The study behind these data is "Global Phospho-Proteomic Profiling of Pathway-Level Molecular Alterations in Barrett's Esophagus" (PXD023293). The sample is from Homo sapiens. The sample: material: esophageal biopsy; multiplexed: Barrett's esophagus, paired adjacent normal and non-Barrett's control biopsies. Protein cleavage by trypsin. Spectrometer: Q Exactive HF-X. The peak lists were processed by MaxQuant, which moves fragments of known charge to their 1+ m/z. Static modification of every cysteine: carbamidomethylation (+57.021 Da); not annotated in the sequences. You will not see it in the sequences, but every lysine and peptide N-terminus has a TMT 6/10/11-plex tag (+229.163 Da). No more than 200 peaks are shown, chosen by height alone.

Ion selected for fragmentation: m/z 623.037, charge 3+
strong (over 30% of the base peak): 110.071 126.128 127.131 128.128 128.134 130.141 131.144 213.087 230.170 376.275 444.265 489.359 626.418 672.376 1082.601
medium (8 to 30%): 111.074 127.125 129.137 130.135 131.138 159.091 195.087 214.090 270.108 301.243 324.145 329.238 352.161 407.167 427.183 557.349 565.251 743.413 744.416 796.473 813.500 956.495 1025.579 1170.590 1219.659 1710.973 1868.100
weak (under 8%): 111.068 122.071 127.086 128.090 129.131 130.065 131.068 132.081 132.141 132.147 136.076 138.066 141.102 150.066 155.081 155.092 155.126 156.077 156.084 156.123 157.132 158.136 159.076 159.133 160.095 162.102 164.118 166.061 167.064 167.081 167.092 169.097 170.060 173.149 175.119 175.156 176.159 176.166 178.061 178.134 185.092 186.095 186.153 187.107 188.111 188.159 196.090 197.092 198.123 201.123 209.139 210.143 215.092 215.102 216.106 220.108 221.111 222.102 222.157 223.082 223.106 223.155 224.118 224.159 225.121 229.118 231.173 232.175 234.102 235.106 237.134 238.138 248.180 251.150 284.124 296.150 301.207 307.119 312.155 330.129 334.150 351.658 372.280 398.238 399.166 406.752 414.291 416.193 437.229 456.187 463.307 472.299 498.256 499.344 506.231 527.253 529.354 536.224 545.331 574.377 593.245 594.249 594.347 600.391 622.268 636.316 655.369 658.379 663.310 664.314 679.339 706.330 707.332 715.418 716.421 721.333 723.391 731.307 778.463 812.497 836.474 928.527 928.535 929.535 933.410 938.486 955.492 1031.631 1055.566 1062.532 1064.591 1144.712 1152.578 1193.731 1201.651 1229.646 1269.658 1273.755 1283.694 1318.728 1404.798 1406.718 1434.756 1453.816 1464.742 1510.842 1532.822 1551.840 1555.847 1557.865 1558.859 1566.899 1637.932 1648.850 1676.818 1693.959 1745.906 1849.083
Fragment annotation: 126.13: reporter ion, 127.13: reporter ion, 127.13: reporter ion, 128.13: reporter ion, 128.13: reporter ion, 129.13: reporter ion, 129.14: reporter ion, 130.14: reporter ion, 130.14: reporter ion, 131.14: reporter ion, 131.14: reporter ion, 132.14: reporter ion isotope, 132.15: reporter ion isotope, 223.16: y2-H2O 2+, 230.17: tag ion, 231.17: tag ion isotope, 232.18: tag ion 2nd isotope, 301.21: b1, 376.28: y1, 414.29: b2, 463.31: y2, 545.33: b3, 594.35: y3, 723.39: y4, 836.47: y5, 1031.63: b5, 1144.71: b6, 1193.73: y6, 1273.76: b7, 1404.80: b8, 1453.82: y8, 1566.90: y9
Candidate: AIMEKLEMSK
Reliability: 90%
Mods: only the fixed ones
Chemical formula: C74[13C]12H150N15[15N]3O22S2
Bond coverage: 9 of 9
Residues the ladder does not order: none